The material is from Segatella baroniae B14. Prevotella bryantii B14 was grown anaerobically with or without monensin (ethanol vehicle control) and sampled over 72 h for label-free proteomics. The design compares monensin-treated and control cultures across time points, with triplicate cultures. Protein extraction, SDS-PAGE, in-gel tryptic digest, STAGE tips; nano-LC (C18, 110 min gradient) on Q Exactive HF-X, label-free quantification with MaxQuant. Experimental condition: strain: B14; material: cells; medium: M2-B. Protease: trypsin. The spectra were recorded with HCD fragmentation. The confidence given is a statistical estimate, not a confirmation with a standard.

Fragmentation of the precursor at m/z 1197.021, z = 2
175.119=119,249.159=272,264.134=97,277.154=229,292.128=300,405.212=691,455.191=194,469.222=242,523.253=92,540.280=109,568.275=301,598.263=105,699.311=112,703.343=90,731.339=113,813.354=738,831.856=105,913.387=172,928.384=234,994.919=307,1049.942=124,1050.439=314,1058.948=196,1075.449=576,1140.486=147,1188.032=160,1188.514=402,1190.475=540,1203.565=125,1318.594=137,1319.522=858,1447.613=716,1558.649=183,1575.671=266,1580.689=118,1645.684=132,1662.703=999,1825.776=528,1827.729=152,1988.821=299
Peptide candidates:
- LYQYYSQKEDFDNTEYMR (firm, 99%)
Mods: none; Formula: C107H149N25O36S; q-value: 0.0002; Neutral mass: 2392.027 Da
Annotation: 175.119 (y1), 249.159 (a2), 264.134 (YQ-CO internal), 277.154 (b2), 292.128 (YQ internal), 405.212 (b3), 455.191 (YQY internal), 469.222 (y3), 540.280 (a4), 568.275 (b4), 598.263 (y4), 699.311 (y5), 703.343 (a5), 731.339 (b5), 813.354 (y6), 831.856 (y13++), 913.387 (y14++), 928.384 (y7), 994.919 (y15++), 1049.942 (y16-H2O++), 1050.439 (y16-NH3++), 1058.948 (y16++), 1075.449 (y8), 1140.486 (y17++), 1188.514 (precursor-NH3++), 1190.475 (y9), 1203.565 (b9), 1318.594 (b10), 1319.522 (y10), 1447.613 (y11), 1558.649 (y12-NH3), 1575.671 (y12), 1580.689 (b12), 1645.684 (y13-NH3), 1662.703 (y13), 1825.776 (y14), 1988.821 (y15)